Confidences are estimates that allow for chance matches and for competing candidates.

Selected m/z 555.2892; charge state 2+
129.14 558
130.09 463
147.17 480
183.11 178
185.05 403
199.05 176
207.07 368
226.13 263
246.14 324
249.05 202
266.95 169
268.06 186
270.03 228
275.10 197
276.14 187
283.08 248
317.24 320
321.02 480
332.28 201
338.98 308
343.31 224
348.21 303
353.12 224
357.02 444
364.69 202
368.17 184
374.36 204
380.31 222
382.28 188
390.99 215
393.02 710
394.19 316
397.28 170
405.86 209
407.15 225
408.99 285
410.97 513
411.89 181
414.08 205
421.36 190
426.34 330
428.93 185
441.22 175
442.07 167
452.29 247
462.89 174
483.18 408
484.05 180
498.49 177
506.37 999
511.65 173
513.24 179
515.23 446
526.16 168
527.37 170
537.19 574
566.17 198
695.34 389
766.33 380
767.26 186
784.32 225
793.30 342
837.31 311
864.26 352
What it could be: {"RLT[Phospho]VNEAVK": "99%"}
PTMs: phosphorylation on T3
Elemental formula: C44H81N14O17P
Calculated mass: 1108.5642 Da
Error: -0.3 ppm
Explained intensity: 30%
Bond coverage: 4 of 8
Protein: Plectin (Plec, Q9QXS1)
Organism: Mus musculus
Measured neutral mass: 1108.564 Da
Stretches of unproven order: R1-L2, T3-E6
Fragment annotation: 506.37 [prec-H3PO4++]; 129.14 [a1 or y1-H2O]; 147.17 [y1]; 695.34 [b6-H3PO4]; 766.33 [b7-H3PO4]; 864.26 [b7]; 793.30 [b6]; 246.14 [y2]; 317.24 [y3]; 348.21 [b6-H3PO4++]; 452.29 [b4-H3PO4]; 270.03 [b2]; 353.12 [b3-H3PO4]; 566.17 [b5-H3PO4]; 767.26 [b7-H3PO4 iso1]

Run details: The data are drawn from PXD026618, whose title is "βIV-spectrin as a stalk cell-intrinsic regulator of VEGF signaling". Sample: Mus musculus. The sample: material: endothelial cells; extract: phosphopeptide enrichment, Fe-NTA. The instrument was Orbitrap Fusion Lumos. Fragments were measured at unit resolution, so match them within 0.5 m/z.